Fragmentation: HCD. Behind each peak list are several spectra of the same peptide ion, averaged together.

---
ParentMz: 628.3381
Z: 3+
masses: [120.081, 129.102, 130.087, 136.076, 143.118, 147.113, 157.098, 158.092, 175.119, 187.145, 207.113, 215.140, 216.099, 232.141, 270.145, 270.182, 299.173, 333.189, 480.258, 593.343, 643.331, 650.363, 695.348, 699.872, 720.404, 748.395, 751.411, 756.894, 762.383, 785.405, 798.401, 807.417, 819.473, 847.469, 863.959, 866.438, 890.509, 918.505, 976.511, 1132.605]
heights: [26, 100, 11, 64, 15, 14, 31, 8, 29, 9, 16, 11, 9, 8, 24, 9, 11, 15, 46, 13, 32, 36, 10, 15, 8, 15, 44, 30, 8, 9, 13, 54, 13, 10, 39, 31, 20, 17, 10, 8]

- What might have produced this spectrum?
  GVLTNLGAVAVDTGIFTGR, carrying a sodium ion in place of a proton (+21.982 Da) at an undetermined site, almost certain, 99%

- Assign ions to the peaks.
  m/z 120.081: imm. F
m/z 129.102: a2
m/z 157.098: b2
m/z 158.092: y1-NH3
m/z 175.119: y1
m/z 187.145: int. LT-CO
m/z 215.140: int. LT
m/z 216.099: int. TN
m/z 232.141: y2
m/z 270.182: b3
m/z 299.173: int. GAVA
m/z 333.189: y3
m/z 480.258: y4
m/z 593.343: y5
m/z 643.331: y13²⁺
m/z 650.363: y6
m/z 699.872: y14²⁺
m/z 751.411: y7
m/z 756.894: y15²⁺
m/z 807.417: y16²⁺
m/z 863.959: y17²⁺
m/z 1132.605: b12

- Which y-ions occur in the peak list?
  y1, y2, y3, y4, y5, y6, y7, y13, y14, y15, y16 and y17.

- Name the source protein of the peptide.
  Phosphoenolpyruvate carboxykinase (ATP) (pckA, P22259), residues 47 to 65.